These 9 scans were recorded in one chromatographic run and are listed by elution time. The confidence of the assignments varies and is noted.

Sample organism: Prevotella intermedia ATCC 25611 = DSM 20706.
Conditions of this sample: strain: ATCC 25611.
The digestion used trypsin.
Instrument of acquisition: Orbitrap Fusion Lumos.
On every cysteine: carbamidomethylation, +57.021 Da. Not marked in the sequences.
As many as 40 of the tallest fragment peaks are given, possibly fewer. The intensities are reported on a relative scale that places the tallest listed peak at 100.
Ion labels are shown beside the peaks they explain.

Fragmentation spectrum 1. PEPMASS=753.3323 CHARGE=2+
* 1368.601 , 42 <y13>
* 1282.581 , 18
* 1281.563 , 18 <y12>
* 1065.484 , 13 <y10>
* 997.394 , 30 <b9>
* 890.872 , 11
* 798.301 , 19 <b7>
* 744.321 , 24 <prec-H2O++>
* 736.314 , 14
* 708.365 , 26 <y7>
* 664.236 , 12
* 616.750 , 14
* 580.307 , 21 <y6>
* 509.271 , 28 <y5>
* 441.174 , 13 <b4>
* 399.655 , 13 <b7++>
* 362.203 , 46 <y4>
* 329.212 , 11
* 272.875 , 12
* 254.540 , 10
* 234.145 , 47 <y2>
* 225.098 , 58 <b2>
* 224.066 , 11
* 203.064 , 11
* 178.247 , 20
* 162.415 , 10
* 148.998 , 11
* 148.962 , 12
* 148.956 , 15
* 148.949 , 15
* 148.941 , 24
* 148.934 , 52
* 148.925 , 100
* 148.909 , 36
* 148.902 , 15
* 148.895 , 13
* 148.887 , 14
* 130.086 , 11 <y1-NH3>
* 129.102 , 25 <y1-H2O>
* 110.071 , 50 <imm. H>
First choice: HSTDNQDQAFGASK (99%)
Chemical formula: C61H92N20O25; Error: -2.8 ppm; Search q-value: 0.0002; Cleavage: one end was not made by the enzyme

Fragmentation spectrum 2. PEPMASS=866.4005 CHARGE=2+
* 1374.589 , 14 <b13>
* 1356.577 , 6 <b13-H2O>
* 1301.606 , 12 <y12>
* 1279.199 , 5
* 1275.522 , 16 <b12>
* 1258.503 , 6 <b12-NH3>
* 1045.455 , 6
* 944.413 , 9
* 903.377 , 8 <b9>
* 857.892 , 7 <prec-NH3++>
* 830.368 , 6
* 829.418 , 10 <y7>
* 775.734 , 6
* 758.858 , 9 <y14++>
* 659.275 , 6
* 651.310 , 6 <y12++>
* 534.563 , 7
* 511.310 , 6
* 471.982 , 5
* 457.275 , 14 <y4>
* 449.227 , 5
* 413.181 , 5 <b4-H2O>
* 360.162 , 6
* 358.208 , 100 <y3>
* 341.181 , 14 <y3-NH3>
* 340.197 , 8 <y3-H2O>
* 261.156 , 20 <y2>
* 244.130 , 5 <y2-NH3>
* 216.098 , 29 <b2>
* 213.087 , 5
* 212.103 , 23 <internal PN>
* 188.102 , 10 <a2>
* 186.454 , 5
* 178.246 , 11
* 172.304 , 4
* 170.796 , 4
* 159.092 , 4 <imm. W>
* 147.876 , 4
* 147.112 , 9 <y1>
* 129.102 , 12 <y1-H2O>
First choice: NTNTGGKN(+0.98)DWGEVPNK (80%) or other (20%)

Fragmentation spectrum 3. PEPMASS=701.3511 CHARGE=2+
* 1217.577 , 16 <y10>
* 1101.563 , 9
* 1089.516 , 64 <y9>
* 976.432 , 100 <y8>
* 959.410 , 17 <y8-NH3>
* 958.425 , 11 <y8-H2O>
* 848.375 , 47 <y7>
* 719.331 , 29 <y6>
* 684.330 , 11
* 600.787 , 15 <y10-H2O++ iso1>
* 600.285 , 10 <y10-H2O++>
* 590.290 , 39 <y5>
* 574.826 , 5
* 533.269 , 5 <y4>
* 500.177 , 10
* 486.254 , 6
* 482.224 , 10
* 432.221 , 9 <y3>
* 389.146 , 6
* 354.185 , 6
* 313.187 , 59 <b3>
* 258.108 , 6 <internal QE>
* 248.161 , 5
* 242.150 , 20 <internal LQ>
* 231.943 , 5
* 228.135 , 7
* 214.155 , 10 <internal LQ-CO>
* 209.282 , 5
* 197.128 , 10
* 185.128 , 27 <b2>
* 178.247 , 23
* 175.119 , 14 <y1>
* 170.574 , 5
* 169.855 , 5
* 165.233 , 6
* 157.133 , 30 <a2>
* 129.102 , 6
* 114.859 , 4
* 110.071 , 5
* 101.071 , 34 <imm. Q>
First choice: ALQIQEEGTE(+14.02)NR (90%)
Chemical formula: C57H96N18O23; Error: -1.4 ppm; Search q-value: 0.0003

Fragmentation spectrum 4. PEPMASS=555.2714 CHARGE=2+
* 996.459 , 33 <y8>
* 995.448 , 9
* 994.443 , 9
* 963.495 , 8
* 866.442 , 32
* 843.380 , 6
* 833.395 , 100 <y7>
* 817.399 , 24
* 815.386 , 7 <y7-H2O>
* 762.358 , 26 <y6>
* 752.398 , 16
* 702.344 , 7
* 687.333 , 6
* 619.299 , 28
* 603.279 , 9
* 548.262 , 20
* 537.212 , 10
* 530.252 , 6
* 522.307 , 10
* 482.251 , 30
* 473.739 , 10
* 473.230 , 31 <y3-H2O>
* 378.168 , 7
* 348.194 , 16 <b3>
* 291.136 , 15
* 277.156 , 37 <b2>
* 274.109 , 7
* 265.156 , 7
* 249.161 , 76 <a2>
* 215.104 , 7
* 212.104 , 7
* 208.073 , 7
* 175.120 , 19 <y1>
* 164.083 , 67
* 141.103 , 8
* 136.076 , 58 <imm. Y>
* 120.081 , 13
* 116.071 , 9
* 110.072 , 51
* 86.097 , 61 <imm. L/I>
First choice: LYAEAAW(+15.99)NR (70%) or other (30%)

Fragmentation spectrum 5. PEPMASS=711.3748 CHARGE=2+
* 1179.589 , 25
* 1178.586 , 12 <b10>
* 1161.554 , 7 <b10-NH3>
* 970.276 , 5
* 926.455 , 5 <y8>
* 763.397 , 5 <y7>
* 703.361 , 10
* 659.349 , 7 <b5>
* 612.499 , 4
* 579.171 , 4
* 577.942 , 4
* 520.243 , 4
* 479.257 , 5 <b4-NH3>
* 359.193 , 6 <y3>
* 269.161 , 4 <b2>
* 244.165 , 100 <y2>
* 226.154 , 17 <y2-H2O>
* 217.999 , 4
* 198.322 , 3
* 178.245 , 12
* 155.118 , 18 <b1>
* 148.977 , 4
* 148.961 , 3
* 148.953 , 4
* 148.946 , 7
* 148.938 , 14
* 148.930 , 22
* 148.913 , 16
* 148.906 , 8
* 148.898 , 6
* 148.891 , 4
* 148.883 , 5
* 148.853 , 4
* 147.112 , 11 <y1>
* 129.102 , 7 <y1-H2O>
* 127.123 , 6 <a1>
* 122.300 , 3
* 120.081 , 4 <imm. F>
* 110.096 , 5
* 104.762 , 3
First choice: (+26.02)-KNNLYTGFVDPK (90%)
Error: -0.0 ppm; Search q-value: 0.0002

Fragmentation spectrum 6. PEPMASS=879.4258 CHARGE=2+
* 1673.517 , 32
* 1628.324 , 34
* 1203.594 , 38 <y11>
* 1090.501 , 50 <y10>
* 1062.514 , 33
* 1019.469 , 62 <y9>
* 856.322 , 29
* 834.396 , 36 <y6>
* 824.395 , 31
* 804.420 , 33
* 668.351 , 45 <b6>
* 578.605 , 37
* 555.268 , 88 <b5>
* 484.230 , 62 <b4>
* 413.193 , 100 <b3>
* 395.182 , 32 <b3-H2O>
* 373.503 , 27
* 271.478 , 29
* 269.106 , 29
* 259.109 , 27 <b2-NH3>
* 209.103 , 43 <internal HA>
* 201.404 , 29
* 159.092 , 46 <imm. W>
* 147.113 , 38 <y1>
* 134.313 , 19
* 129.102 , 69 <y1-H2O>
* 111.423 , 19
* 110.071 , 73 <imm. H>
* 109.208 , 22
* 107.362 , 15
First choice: FQHAALAGGAW(+15.99)NWANK (20%) or FQHAALAGGAWNW(+15.99)ANK (20%) or other (60%)
The peaks do not settle the modification site.

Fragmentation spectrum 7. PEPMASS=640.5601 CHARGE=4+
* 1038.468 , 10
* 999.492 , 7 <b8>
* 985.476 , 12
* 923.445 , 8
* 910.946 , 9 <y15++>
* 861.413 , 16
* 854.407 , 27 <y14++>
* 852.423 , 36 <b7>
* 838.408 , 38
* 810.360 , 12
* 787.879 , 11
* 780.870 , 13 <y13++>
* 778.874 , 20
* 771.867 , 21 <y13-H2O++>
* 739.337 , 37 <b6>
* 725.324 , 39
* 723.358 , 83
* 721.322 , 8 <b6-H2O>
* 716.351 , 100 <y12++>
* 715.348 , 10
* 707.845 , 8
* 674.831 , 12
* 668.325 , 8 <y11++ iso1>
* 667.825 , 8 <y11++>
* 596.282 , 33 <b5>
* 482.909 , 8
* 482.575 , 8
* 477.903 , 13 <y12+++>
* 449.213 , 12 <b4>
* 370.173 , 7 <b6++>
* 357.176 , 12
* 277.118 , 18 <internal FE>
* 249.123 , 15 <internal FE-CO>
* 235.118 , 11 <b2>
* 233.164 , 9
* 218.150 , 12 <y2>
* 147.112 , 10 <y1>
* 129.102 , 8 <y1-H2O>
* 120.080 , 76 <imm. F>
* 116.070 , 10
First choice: HPDVFE(+14.02)LFEPTEDEKKEQEAK (75%) or other (25%)

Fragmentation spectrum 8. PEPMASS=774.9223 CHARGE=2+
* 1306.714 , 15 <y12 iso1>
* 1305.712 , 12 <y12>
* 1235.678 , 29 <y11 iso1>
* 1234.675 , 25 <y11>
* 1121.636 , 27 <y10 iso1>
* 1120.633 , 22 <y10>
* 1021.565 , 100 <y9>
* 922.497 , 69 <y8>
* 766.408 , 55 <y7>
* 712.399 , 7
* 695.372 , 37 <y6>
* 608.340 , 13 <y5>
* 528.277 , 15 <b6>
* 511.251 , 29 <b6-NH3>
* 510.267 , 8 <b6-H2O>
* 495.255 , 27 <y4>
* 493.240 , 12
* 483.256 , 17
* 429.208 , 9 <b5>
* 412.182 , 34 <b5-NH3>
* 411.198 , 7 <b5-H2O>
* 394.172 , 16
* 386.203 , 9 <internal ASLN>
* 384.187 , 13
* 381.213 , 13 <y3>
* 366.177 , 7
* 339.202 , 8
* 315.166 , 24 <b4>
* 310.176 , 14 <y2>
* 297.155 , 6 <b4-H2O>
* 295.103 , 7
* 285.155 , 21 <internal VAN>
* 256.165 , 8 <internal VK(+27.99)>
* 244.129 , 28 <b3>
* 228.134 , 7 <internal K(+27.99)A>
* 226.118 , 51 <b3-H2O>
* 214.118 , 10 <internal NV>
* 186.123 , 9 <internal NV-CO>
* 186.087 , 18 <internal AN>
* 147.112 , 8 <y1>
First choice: GSVANVVK(+27.99)ASLNAYK (90%)
Chemical formula: C68H113N19O22; Error: -0.5 ppm; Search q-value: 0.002

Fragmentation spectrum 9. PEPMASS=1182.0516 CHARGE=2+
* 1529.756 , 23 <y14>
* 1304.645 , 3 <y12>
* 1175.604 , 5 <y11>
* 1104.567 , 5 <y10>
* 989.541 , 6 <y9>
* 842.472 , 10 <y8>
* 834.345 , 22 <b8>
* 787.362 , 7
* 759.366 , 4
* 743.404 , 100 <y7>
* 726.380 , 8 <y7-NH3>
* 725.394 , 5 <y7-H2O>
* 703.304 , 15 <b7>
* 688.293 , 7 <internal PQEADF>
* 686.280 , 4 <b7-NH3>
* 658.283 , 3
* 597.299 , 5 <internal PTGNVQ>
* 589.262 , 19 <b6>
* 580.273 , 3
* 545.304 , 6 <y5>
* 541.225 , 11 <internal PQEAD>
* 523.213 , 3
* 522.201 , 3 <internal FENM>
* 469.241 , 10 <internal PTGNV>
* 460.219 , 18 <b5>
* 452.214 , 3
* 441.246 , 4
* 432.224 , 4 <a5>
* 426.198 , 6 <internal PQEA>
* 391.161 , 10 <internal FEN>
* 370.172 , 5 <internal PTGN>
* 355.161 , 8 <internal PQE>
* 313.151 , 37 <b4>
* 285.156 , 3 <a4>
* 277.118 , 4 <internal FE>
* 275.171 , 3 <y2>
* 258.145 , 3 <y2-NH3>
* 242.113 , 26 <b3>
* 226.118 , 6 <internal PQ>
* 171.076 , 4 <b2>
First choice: (+26.02)-SGAAFENMPQEADFVPTGNVQK (90%)
Error: -0.6 ppm; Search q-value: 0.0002